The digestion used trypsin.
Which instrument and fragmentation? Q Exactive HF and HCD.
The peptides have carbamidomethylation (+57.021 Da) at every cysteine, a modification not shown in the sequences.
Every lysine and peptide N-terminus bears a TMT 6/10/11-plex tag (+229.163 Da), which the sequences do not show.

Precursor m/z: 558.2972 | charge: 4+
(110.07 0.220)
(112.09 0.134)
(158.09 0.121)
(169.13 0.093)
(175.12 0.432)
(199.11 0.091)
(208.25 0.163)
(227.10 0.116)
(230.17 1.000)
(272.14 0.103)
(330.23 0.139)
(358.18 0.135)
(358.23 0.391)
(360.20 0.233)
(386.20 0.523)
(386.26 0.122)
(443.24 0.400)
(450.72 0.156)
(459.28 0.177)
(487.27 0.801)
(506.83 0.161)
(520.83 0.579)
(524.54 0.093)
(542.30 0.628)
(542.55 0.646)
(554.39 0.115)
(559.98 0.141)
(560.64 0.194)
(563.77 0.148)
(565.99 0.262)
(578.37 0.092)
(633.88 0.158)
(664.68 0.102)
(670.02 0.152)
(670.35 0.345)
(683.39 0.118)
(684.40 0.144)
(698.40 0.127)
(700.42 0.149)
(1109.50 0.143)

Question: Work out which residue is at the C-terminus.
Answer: Arginine, written R.

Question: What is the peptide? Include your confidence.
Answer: QEPVKPEEGRDM[Oxidation]ANR 99%

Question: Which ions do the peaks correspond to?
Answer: 230.17 = whole tag | 487.27 = b2 | 542.55 = parent-CH4SO(4+) M+1 | 542.30 = parent-CH4SO(4+) | 520.83 = b5(2+) | 175.12 = y1 | 443.24 = y4-CH4SO | 358.23 = b1 | 360.20 = y3 | 459.28 = a2 | 633.88 = b7(2+) | 330.23 = a1 | 112.09 = Imm-R-NH3 | 698.40 = b8(2+) | 158.09 = y1-NH3 | 683.39 = b4 | 554.39 = int. PVK | 272.14 = y2-NH3